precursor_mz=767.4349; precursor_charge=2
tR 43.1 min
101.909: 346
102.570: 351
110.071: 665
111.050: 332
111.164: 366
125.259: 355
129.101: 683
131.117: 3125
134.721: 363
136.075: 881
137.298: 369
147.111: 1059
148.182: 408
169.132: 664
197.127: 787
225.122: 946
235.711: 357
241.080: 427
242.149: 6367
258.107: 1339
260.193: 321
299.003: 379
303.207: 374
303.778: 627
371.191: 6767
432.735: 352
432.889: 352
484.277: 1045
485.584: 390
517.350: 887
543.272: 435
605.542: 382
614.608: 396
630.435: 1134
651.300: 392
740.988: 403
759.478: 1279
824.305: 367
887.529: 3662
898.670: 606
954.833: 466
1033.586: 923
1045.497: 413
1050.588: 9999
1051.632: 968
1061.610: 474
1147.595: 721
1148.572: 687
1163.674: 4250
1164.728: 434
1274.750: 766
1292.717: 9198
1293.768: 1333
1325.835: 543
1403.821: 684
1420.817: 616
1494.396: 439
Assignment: LQEIYQELTRLK (confidence 0.99)
Modifications: none | Formula: C69H116N18O21 | Calculated monoisotopic mass: 1532.8562 Da | Intensity explained: 69% | Order not fixed by the main ion series: L1-Q2, T9-R10
Fragment annotation:
m/z 147.11: y1
m/z 260.19: y2
m/z 517.35: y4
m/z 630.44: y5
m/z 759.48: y6
m/z 887.53: y7
m/z 1050.59: y8
m/z 1163.67: y9
m/z 1292.72: y10
m/z 242.15: b2
m/z 371.19: b3
m/z 484.28: b4
m/z 129.10: y1-H2O
m/z 1033.59: y8-NH3
m/z 225.12: b2-NH3
m/z 258.11: internal QE
m/z 136.08: imm(Y)

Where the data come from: Origin (species): Homo sapiens. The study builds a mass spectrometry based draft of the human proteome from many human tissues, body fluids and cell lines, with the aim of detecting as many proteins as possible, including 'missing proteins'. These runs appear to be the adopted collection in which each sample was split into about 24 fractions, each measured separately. The protease used was trypsin. The fragments were produced by HCD.